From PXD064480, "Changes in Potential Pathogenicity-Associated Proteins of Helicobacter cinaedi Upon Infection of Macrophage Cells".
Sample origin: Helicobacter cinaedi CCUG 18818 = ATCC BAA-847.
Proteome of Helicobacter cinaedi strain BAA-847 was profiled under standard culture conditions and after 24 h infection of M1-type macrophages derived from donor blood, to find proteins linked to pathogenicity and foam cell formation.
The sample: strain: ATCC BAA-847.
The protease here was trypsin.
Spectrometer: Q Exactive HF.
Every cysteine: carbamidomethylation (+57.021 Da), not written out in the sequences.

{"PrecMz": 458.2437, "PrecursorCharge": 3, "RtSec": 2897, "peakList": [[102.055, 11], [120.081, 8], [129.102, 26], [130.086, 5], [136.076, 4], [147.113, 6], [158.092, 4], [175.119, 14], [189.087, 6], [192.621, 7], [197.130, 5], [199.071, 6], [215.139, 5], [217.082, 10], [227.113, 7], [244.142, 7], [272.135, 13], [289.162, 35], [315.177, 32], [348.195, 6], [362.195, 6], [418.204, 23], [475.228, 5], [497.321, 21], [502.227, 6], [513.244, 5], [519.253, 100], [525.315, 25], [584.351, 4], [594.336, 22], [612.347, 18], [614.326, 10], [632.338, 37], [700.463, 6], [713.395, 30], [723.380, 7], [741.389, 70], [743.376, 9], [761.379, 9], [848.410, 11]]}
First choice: SRAPLSEITENR
Match confidence: confident, 99%
Mods: none; Molecular formula: C56H97N19O21; Monoisotopic mass: 1371.7106 Da; Error: -1.0 ppm; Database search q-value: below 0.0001; From protein: Trigger factor (tig, A0AAI8ML35); Species: Helicobacter cinaedi; Neutral mass: 1371.709 Da
Fragment ions: 175.119 -> y1, 289.162 -> y2, 418.204 -> y3, 519.253 -> y4, 632.338 -> y5, 761.379 -> y6, 848.410 -> y7, 244.142 -> b2, 315.177 -> b3, 158.092 -> b3++, 525.315 -> b5, 612.347 -> b6, 741.389 -> b7, 272.135 -> y2-NH3, 502.227 -> y4-NH3, 614.326 -> y5-H2O, 227.113 -> b2-NH3, 594.336 -> b6-H2O, 723.380 -> b7-H2O, 362.195 -> b7-H2O++, 497.321 -> a5, 584.351 -> a6, 713.395 -> a7, 189.087 -> internal-SE-CO, 197.130 -> internal-IT-H2O, 199.071 -> internal-SE-H2O, 215.139 -> internal-IT, 217.082 -> internal-SE, 102.055 -> imm E